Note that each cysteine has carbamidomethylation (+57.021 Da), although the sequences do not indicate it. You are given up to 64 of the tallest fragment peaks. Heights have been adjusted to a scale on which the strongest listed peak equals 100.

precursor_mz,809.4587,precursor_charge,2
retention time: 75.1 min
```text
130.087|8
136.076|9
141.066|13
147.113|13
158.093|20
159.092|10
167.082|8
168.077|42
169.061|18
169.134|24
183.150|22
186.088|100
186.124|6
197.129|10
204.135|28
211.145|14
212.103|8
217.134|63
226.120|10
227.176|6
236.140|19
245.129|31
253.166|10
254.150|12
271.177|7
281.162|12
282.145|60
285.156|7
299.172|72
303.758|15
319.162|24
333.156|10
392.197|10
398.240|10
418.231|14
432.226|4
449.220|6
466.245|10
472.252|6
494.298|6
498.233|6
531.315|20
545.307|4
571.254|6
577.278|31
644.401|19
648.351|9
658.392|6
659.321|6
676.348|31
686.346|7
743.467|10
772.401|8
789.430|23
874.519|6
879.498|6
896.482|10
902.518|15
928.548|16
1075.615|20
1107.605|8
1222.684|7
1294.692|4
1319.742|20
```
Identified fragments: 130.087: y1-NH3; 147.113: y1; 158.093: a2; 168.077: b2-H2O; 169.061: b2-NH3; 183.150: int IP-CO; 186.088: b2; 186.124: y2-H2O; 204.135: y2; 211.145: int IP; 217.134: int PF-CO; 227.176: int LL; 245.129: int PF; 271.177: a3; 281.162: b3-H2O; 282.145: b3-NH3; 285.156: int GQV; 299.172: b3; 319.162: y3; 333.156: int FGQ; 392.197: int PFF; 398.240: int GQVL; 418.231: y4; 432.226: int FGQV; 449.220: int PFFG; 531.315: y5; 577.278: int PFFGQ; 644.401: y6; 676.348: int PFFGQV; 743.467: y7; 928.548: y9; 1075.615: y10; 1222.684: y11; 1319.742: y12
Plausible peptides:
1. QGIPFFGQVLLVDGK (confidence 99%)
Modified residues: none | Calculated monoisotopic mass: 1616.8926 Da | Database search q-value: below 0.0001 | Precursor neutral mass: 1616.903 Da | Stretches of unproven order: Q1-G2, G7-Q8

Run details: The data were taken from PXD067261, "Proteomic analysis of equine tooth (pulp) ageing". Sample species: Equus caballus. Experimental condition: material: dental pulp of cheek tooth; extract: guanidine hydrochloride extract. Digestion: trypsin. Mass spectrometer: Q Exactive HF.